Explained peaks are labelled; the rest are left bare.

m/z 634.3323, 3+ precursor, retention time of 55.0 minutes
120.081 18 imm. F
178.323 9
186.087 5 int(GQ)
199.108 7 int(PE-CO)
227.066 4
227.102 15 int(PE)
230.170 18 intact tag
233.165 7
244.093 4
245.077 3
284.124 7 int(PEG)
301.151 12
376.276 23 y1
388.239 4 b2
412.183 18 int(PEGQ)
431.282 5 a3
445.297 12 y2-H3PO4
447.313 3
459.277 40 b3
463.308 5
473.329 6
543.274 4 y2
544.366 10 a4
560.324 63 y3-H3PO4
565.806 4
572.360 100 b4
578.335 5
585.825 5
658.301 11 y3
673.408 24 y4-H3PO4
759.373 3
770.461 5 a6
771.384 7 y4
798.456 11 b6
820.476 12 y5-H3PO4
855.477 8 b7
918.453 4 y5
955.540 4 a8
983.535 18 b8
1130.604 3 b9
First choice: [TMT6plex]-ASAIPEGQFIDS[Phospho]K[TMT6plex] 0.99
Modified residues: a TMT 6/10/11-plex tag on the N-terminus, phosphorylation on S12 and a TMT 6/10/11-plex tag on K13
Formula: C76[13C]8H136N17[15N]2O28P
Error: +0.1 ppm
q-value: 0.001
Residues whose order the peaks leave open: A1-S2, P5-E6

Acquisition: The sample is from Mus musculus. The sample: strain: C57BL/6J; material: quadriceps muscle; extract: TiO2 phosphopeptide enrichment (acetyl-lysine flow-through); sex: male; mixed groups: young, aged, aged + Corylin, pooled reference. Proteolytic enzyme: trypsin. MS used: Orbitrap Fusion Lumos.